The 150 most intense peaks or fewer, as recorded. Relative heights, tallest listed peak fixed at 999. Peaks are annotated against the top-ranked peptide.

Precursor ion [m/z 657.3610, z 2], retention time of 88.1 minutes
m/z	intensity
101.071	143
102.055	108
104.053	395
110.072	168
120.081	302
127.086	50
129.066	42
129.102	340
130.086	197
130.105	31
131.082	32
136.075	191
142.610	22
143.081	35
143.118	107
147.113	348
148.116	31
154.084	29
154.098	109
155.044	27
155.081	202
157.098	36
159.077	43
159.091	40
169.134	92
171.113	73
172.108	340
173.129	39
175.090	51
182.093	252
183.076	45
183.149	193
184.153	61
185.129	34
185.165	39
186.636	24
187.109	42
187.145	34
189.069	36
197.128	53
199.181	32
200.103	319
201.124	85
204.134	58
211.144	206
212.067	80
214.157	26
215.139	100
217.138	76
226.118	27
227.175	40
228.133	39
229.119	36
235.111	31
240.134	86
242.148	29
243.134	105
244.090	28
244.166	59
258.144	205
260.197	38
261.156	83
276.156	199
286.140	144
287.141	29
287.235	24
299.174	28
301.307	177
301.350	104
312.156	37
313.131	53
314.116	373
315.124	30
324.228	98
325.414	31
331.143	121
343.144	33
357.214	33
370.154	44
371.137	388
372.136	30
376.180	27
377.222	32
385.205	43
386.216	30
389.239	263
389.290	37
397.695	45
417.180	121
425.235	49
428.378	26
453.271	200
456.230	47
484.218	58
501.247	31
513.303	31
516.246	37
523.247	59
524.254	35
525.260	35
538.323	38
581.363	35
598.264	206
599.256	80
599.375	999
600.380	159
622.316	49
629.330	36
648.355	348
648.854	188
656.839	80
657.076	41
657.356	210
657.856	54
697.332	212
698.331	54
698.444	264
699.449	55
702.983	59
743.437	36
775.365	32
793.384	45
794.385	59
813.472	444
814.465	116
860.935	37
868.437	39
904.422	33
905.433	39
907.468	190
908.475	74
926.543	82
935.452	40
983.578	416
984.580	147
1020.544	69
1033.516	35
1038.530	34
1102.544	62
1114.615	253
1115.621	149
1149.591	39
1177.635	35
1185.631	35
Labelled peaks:
147.113,y1 +K
276.156,y2 +E
389.239,y3 +I
599.375,y5 +PI
698.444,y6 +V
813.472,y7 +D
983.578,y9 +GL
1114.615,y10 +M
200.103,b2 +QA
331.143,b3 +M
501.247,b5 +GL
129.102,y1-18
130.086,y1-17
258.144,y2-18
581.363,y5-18
182.093,b2-18
183.076,b2-17
313.131,b3-18
314.116,b3-17
370.154,b4-18
371.137,b4-17
484.218,b5-17
598.264,b6-18
697.332,b7-18
794.385,b8-18
907.468,b9-18
1020.544,b10-18
1149.591,b11-18
101.071,a1
172.108,a2
648.355,parent-18^2
657.356,parent^2
143.118,int GL-28
169.134,int VP-28
171.113,int GL
183.149,int PI-28
189.069,int MG
197.128,int VP
199.181,int II-28
201.124,int LD-28
211.144,int PI
215.139,int IE-28
227.175,int II
229.119,int LD
243.134,int IE
286.140,int GLD
312.156,int DVP
324.228,int PII
385.205,int GLDV
417.180,int MGLD
425.235,int LDVP
453.271,int PIIE
102.055,immonium E
104.053,immonium M
130.105,y1-18+i
148.116,y1+i
184.153,int PI-28+i
287.141,int GLD+i
600.380,y5+i
648.854,parent-18^2+i
657.856,parent^2+i
698.331,b7-18+i
699.449,y6+i
908.475,b9-18+i
984.580,y9+i
1115.621,y10+i
Likeliest peptide: QAMGLDVPIIEK (very high, 99%)
Monoisotopic mass: 1312.7061 Da
Precursor mass error: +1.0 ppm
Intensity explained: 72%
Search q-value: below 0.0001
Source protein: Phosphatidylinositide phosphatase SAC2 (Inpp5f, Q8CDA1)
Species: Mus musculus

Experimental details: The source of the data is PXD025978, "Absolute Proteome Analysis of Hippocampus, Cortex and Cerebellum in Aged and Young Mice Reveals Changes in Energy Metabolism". Derived from Mus musculus. The sample: strain: C57BL/10J; extract: SDS lysate, MED FASP LysC and trypsin digest. Proteins were subjected to digestion with trypsin. Measured on Q Exactive HF (HCD).